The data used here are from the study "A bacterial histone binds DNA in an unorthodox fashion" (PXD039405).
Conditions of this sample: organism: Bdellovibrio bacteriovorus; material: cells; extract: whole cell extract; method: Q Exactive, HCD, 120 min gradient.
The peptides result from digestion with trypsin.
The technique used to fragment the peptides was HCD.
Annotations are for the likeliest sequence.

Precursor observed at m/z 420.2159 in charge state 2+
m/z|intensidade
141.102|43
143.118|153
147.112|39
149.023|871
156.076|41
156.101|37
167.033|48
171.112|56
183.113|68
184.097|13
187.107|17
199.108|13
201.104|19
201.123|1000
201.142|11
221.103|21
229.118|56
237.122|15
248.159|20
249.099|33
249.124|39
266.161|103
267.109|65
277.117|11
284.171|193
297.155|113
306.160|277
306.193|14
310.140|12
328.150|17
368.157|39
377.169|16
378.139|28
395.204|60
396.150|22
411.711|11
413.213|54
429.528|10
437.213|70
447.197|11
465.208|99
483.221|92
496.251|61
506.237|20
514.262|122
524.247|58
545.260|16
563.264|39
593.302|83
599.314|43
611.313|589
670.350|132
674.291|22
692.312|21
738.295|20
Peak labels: {"y1": 147.112, "y2": 284.171, "y3": 413.213, "y4": 514.262, "y5": 611.313, "y5++": 306.160, "b2": 229.118, "y2-H2O": 266.161, "y3-H2O": 395.204, "y4-H2O": 496.251, "y4-NH3++": 249.124, "y5-H2O": 593.302, "y5-H2O++": 297.155, "a2": 201.123, "int(PT-CO)": 171.112, "int(PT)": 199.108, "int(EH-H2O)": 249.099, "int(EH)": 267.109, "int(PTE-H2O)": 310.140, "int(PTE)": 328.150, "int(TEH)": 368.157, "int(PTEH)": 465.208}
Matches:
1) DLPTEHK [99%]
Modified residues: none
Chemical formula: C36H58N10O13
Intensity explained: 61%
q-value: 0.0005
Protein match: Hydroxymethylbilane synthase (hemC, Q6MHU0)
Location: 81-87
Measured neutral mass: 838.417 Da
Order not fixed by the main ion series: D1-L2